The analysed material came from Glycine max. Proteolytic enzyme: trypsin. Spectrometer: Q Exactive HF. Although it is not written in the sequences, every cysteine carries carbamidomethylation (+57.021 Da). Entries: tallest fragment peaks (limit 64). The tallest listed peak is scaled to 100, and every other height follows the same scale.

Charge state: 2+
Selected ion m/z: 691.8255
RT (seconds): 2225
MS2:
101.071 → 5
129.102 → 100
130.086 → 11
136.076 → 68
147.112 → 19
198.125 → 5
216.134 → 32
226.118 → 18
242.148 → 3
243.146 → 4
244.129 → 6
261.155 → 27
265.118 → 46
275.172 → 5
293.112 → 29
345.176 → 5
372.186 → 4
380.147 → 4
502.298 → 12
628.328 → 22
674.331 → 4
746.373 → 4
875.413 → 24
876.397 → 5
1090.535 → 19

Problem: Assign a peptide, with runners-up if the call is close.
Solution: YESKEEDLQNK
Confidence in the match: 0.99
Close rivals: none

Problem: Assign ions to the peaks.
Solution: y(1)-H2O+ at 129.102, imm(Y) at 136.076, a(2)+ at 265.118, int SK at 216.134, b(2)+ at 293.112, y(2)+ at 261.155, y(7)+ at 875.413, y(9)+ at 1090.535, y(1)+ at 147.112, y(4)+ at 502.298, y(1)-NH3+ at 130.086, y(2)-NH3+ at 244.129, int ESK at 345.176, imm(Q) at 101.071, int SK-H2O at 198.125, y(6)+ at 746.373, y(3)-NH3+ at 372.186, b(3)+ at 380.147, y(2)-H2O+ at 243.146, int LQ at 242.148

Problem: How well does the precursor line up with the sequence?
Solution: From the calculated m/z, 691.8253, an error of +0.2 ppm follows.

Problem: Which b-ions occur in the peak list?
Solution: b2 and b3.

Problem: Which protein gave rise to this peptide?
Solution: glutathione transferase (GST, C6ZQJ7), residues 30 to 40; the same sequence is also encoded elsewhere (other genes: 3).

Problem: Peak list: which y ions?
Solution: y1, y2, y4, y6, y7 and y9.